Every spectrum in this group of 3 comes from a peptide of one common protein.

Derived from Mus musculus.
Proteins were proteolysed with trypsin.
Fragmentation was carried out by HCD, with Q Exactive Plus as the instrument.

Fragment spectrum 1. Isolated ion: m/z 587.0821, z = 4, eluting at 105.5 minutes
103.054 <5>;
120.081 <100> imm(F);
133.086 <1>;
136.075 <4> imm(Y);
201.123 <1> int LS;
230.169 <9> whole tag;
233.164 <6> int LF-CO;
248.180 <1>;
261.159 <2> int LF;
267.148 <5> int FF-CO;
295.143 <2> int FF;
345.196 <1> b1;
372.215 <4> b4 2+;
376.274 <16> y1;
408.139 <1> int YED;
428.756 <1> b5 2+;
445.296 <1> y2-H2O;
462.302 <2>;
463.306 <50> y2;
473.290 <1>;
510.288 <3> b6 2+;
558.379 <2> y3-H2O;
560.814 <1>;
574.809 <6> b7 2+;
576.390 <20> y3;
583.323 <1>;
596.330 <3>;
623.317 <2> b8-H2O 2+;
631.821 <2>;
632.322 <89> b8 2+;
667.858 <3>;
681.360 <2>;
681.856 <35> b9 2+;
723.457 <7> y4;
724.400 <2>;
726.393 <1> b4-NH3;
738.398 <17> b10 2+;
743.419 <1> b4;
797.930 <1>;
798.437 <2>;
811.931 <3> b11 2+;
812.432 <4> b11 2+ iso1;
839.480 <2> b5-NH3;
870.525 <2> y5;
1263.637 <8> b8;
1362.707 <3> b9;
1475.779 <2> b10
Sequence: [+229.1629]-DRLEIYEDVLFFLSK[+229.1629]
Assignment confidence: very high, 99%

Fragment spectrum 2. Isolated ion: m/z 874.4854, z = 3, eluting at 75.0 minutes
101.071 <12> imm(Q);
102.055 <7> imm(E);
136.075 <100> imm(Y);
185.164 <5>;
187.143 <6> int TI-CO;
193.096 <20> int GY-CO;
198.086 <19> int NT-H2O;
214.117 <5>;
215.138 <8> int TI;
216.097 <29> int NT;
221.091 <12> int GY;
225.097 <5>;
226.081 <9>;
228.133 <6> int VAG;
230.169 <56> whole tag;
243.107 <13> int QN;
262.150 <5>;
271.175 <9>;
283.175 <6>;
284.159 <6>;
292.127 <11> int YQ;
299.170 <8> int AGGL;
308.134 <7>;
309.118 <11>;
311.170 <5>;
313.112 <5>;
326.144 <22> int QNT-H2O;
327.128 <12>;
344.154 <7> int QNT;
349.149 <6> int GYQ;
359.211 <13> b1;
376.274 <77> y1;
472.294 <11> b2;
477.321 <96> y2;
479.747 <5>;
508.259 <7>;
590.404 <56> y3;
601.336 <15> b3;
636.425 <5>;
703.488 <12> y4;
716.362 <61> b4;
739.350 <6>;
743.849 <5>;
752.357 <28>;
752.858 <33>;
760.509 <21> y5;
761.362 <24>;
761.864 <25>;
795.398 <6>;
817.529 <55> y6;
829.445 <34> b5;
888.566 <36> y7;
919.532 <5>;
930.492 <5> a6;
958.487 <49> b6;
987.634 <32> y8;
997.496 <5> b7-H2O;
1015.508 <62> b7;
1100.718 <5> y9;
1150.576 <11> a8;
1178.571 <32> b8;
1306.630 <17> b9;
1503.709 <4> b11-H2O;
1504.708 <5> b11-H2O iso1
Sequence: [+229.1629]-ELEDLEGYQNTIVAGGLITK[+229.1629]
Assignment confidence: very high, 99%

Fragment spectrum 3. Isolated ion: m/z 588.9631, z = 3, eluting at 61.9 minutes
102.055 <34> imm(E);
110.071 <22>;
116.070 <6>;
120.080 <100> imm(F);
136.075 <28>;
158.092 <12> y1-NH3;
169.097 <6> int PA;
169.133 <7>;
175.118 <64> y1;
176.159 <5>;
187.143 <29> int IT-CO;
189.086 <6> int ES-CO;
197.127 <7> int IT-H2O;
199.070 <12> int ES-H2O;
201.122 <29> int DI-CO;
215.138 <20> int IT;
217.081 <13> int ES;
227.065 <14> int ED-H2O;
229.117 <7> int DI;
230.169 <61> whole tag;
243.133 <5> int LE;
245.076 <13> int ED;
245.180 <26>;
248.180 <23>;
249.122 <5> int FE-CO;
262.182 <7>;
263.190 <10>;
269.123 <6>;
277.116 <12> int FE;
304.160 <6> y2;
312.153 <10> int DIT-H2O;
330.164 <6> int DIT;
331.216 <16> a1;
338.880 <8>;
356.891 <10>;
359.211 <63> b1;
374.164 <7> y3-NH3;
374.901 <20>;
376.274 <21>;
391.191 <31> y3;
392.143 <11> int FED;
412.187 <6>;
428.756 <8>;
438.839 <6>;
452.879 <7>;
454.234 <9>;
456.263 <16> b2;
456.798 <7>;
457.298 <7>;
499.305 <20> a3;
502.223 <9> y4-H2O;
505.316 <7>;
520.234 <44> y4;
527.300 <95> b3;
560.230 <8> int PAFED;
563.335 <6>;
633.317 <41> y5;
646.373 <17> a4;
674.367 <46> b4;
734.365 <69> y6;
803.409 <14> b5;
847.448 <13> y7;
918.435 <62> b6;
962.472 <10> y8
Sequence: [+229.1629]-EPAFEDITLESER
Assignment confidence: very high, 99%

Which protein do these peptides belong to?
Pre-mRNA-processing factor 40 homolog A (Prpf40a, Q9R1C7).

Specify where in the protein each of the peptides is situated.
ELEDLEGYQNTIVAGGLITK (214-233), DRLEIYEDVLFFLSK (499-513), EPAFEDITLESER (773-785).

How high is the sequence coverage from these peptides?
Residues covered: 48; residues in the protein: 953; coverage: 5%.